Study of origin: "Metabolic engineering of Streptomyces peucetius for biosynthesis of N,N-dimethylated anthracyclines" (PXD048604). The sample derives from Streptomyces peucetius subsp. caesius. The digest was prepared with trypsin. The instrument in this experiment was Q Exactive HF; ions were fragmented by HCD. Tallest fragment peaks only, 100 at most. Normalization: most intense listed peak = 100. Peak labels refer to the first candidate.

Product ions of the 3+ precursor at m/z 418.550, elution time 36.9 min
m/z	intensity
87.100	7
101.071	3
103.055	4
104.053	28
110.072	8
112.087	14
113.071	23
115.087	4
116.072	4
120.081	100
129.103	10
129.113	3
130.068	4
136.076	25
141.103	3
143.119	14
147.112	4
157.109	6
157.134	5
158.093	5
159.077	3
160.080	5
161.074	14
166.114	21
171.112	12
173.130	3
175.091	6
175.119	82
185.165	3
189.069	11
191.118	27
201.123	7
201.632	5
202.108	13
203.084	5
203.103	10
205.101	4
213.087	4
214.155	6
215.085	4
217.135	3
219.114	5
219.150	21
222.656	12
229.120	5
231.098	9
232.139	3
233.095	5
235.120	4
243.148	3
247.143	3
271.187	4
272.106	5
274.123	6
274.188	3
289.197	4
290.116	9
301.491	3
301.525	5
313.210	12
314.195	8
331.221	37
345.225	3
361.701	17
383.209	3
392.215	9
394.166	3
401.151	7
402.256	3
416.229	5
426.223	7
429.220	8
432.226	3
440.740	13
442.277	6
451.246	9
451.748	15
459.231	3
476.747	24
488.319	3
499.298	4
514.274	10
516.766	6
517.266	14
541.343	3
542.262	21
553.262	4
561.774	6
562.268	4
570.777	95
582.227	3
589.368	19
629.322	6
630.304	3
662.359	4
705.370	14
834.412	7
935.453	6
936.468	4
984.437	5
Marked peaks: 104.053 -> Imm-M; 112.087 -> Imm-R-NH3; 129.113 -> Imm-R; 136.076 -> Imm-Y; 143.119 -> a2; 157.109 -> y1-H2O; 158.093 -> y1-NH3; 161.074 -> int. GM-CO; 166.114 -> y2 2+; 171.112 -> b2; 175.119 -> y1; 189.069 -> int. GM; 201.123 -> int. LD-CO; 203.103 -> int. TE-CO; 205.101 -> int. MT-CO; 213.087 -> int. TE-H2O; 215.085 -> int. MT-H2O; 229.120 -> int. LD; 231.098 -> int. TE; 233.095 -> int. MT; 272.106 -> int. GMT-H2O; 290.116 -> int. GMT; 313.210 -> y2-H2O; 314.195 -> y2-NH3; 331.221 -> y2; 361.701 -> y5 2+; 426.223 -> y6 2+; 429.220 -> y3-NH3; 476.747 -> y7 2+; 542.262 -> y8 2+; 561.774 -> y9-H2O 2+; 562.268 -> y9-NH3 2+; 570.777 -> y9 2+; 705.370 -> y5-NH3; 834.412 -> y6-NH3; 935.453 -> y7-NH3
Interpretation: LGMTEYLDRR - 99%
PTMs: none
Formula: C53H88N16O17S
Monoisotopic mass: 1252.6234 Da
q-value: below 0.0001
Protein match: ABC transporter ATP-binding protein (OGH68_07805, A0ABY6I341)
Observed mass: 1252.628 Da